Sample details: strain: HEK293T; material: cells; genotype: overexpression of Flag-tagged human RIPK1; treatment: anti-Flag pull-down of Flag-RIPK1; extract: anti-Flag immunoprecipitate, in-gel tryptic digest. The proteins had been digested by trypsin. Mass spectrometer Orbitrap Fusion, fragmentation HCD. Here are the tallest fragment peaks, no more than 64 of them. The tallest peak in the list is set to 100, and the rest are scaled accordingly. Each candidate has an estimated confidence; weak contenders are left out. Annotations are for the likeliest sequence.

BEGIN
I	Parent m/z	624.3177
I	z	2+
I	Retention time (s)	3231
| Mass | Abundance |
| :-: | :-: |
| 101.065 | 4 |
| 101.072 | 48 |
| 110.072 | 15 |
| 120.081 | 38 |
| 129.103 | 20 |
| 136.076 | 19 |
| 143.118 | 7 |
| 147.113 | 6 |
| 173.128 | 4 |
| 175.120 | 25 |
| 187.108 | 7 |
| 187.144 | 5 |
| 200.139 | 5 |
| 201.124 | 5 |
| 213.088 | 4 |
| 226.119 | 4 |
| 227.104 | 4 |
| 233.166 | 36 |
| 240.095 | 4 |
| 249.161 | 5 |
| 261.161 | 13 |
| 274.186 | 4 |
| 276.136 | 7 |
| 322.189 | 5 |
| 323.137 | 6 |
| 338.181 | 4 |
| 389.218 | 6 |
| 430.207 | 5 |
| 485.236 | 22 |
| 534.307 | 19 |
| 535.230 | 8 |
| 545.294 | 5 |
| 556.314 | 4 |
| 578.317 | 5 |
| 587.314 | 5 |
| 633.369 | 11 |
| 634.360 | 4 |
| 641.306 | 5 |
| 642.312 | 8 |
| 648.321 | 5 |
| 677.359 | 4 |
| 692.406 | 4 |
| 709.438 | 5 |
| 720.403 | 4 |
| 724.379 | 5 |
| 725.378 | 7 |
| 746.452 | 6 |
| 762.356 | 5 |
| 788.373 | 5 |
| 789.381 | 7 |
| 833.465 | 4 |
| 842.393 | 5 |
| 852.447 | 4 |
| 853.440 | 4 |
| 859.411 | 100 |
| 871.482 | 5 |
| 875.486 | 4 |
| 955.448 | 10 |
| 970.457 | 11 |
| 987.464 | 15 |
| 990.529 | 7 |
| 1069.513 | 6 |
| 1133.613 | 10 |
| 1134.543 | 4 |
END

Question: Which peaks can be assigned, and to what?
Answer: 101.072 [immonium Q]; 120.081 [immonium F]; 175.120 [y1]; 226.119 [int(QP)]; 233.166 [a2]; 261.161 [b2]; 276.136 [int(FQ)]; 389.218 [b3]; 430.207 [y7 2+]; 485.236 [y8-H2O 2+]; 535.230 [y4]; 648.321 [y5]; 762.356 [y6]; 842.393 [y7-NH3]; 859.411 [y7]; 970.457 [y8-NH3]; 987.464 [y8]; 1134.543 [y9]

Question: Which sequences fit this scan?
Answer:
#1 LFQPNLNMDR (very high)